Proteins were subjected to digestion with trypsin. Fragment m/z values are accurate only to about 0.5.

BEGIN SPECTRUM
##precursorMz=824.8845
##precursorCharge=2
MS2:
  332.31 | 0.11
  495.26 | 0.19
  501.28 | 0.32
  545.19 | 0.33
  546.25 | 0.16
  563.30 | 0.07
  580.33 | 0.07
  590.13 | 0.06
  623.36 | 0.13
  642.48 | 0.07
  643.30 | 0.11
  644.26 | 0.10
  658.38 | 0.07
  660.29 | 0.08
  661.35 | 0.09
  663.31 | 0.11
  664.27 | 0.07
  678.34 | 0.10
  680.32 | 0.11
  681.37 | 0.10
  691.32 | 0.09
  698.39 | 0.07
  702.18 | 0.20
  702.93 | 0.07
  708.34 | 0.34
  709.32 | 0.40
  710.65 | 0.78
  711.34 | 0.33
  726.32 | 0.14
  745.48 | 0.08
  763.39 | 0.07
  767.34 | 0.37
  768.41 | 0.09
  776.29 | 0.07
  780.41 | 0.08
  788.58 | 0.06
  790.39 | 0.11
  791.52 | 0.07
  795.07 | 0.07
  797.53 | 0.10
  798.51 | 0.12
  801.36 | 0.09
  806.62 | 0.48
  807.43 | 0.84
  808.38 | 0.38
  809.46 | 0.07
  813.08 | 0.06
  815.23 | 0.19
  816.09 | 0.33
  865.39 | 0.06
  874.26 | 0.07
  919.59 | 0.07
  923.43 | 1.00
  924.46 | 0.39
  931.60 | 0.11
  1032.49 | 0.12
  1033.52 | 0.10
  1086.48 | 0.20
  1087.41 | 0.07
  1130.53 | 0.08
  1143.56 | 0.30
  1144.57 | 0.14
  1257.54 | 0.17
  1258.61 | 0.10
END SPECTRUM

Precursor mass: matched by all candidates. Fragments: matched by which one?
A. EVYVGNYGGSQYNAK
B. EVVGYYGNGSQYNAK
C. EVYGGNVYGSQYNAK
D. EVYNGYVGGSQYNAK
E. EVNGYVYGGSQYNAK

Answer: D, EVYNGYVGGSQYNAK.

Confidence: 99%
Fragment matches: 332.31 y3, 495.26 y4, 545.19 b5-H2O, 563.30 b5, 623.36 y5, 698.39 a6, 708.34 b6-H2O, 709.32 b6-NH3, 710.65 y13^2+, 726.32 b6, 767.34 y7, 768.41 y7 isotope, 807.43 b7-H2O or y8-NH3, 816.09 parent-H2O^2+, 865.39 b8-NH3, 923.43 y9, 924.46 y9 isotope, 1086.48 y10, 1087.41 y10 isotope, 1143.56 y11, 1144.57 y11 isotope, 1257.54 y12, 1258.61 y12 isotope